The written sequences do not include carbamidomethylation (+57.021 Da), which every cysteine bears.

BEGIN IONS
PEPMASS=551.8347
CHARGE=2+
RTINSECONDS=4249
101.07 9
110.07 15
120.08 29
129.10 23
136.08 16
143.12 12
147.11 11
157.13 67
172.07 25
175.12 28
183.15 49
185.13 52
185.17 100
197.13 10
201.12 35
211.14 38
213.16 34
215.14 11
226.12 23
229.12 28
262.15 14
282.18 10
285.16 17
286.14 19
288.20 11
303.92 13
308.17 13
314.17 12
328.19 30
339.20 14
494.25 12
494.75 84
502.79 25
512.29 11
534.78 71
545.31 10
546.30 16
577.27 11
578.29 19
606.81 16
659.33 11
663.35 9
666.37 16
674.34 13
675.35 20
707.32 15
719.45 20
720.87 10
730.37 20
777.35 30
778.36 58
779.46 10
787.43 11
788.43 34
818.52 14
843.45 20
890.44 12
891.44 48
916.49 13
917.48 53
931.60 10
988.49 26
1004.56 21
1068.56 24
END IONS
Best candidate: (carb)-QLVALPYKK
ID confidence: less likely, 30%
Fragment assignments:
101.07	imm. Q
129.10	y1-18
136.08	imm. Y
147.11	y1
172.07	b1
285.16	b2
719.45	y6
818.52	y7
931.60	y8

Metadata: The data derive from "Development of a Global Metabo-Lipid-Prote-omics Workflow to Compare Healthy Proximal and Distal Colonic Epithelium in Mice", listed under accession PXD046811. Taxon: Mus musculus. The sample: genotype: wild type; health: healthy. The enzyme used for digestion was trypsin. Acquired on Q Exactive HF-X with HCD.